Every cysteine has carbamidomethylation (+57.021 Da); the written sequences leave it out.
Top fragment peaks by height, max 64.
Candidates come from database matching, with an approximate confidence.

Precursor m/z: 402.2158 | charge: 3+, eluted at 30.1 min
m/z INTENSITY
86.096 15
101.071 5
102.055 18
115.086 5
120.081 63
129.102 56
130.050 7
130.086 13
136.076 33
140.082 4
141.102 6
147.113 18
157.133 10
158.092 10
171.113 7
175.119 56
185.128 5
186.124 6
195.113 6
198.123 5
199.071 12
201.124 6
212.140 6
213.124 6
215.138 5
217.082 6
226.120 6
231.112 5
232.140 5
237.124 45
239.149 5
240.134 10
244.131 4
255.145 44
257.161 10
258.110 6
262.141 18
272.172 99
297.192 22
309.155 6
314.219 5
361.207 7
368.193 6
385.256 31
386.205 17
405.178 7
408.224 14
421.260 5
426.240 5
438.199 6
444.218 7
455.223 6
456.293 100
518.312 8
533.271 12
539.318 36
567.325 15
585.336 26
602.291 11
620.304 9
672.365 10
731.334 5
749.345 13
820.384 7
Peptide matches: {"KQEFSEALPR": "secure, 99%"}
Formula: C53H85N15O17 | Monoisotopic mass: 1203.6248 Da | Precursor mass error: +0.6 ppm | Cleavages seen: 8 of 9 | Source protein: Copper chaperone (KIW84_074344, A0A9D4VTZ0) | Protein positions: 208-217 | Protein's organism: Pisum sativum | Measured neutral mass: 1203.626 Da | Residues the ladder does not order: K1-Q2
Interpreted peaks: 86.096 Imm-L/I; 101.071 Imm-Q; 102.055 Imm-E; 120.081 b2-18(2+); 157.133 internal-AL-28; 158.092 y1-17; 175.119 y1; 185.128 internal-AL; 199.071 internal-SE-18; 217.082 internal-SE; 239.149 b2-18; 240.134 b2-17; 255.145 y2-17; 257.161 b2; 258.110 internal-QE; 272.172 y2; 368.193 b3-18; 385.256 y3; 386.205 b3; 405.178 internal-QEF; 456.293 y4; 533.271 b4; 567.325 y5-18; 585.336 y5; 602.291 b5-18; 620.304 b5; 672.365 y6; 731.334 b6-18; 749.345 b6; 820.384 b7

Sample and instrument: The sample was obtained from Lathyrus oleraceus. Sample conditions: material: chloroplast membrane fraction; extract: sucrose gradient membrane fraction, in-gel tryptic digest. Proteolysis was carried out with trypsin. Analysis was carried out on Orbitrap Eclipse.